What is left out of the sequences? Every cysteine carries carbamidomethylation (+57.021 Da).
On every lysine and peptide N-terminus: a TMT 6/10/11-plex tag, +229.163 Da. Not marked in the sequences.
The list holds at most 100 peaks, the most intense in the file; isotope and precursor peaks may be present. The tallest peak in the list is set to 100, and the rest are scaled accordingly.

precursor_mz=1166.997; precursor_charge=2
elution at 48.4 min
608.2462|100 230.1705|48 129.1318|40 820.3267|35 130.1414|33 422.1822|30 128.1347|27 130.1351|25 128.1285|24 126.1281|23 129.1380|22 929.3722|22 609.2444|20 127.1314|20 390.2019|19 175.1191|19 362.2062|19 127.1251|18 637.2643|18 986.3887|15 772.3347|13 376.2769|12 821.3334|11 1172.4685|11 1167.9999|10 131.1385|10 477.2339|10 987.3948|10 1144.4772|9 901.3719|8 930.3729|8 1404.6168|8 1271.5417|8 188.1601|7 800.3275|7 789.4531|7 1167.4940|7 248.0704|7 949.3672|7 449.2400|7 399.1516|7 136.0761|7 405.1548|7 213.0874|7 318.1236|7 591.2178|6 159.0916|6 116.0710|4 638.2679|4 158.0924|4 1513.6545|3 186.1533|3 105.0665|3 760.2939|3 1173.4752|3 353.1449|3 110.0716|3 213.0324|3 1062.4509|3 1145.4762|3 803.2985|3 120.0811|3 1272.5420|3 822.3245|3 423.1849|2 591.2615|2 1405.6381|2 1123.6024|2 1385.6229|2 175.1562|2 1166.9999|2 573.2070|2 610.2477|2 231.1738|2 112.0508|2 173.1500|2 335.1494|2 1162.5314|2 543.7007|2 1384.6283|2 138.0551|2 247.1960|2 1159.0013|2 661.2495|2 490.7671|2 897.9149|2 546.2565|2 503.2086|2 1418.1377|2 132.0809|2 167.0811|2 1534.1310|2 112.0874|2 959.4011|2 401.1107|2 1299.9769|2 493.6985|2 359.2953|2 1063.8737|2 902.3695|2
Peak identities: y1 = 175.1191, y2 = 335.1494, y3 = 422.1822, y5 = 608.2462, y7 = 820.3267, y8 = 949.3672, y9 = 1062.4509, y12 = 1404.6168, b1 = 390.2019, b2 = 477.2339, b3 = 637.2643, b4 = 800.3275, b5 = 929.3722, b6 = 986.3887, b7 = 1172.4685, b8 = 1271.5417, b9 = 1384.6283, b10 = 1513.6545, y1-NH3 = 158.0924, y2-NH3 = 318.1236, y3-NH3 = 405.1548, y5-NH3 = 591.2178, y7-NH3 = 803.2985, a1 = 362.2062, a2 = 449.2400, a4 = 772.3347, a5 = 901.3719, a7 = 1144.4772, precursor^2 = 1166.9999, internal-PD = 213.0874, internal-SC = 248.0704, internal-EPDG = 399.1516, R-NH3 immonium = 112.0874, Y immonium = 136.0761, W immonium = 159.0916, cleaved tag = 230.1705, tag reporter = 126.1281, tag reporter = 127.1251, tag reporter = 127.1314, tag reporter = 128.1285, tag reporter = 128.1347, tag reporter = 129.1318, tag reporter = 129.1380, tag reporter = 130.1351, tag reporter = 130.1414, tag reporter = 131.1385, cleaved tag M+1 = 231.1738, y3 M+1 = 423.1849, y5 M+1 = 609.2444, y5 M+2 = 610.2477, b3 M+1 = 638.2679, y7 M+1 = 821.3334, a5 M+1 = 902.3695, b5 M+1 = 930.3729, b6 M+1 = 987.3948, a7 M+1 = 1145.4762, b7 M+1 = 1173.4752, b8 M+1 = 1272.5420, b9 M+1 = 1385.6229
Putative peptide: CSCYEGWVLEPDGESCR, very strong, 99%
Mods: only the fixed ones | Matched intensity: 86% | Backbone bonds with an ion: 14 of 16 | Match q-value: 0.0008 | Organism: Mus musculus | Observed mass: 2331.979 Da

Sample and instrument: This sample is of Mus musculus origin. The digest was prepared with trypsin. MS/MS on Q Exactive, fragmentation by HCD.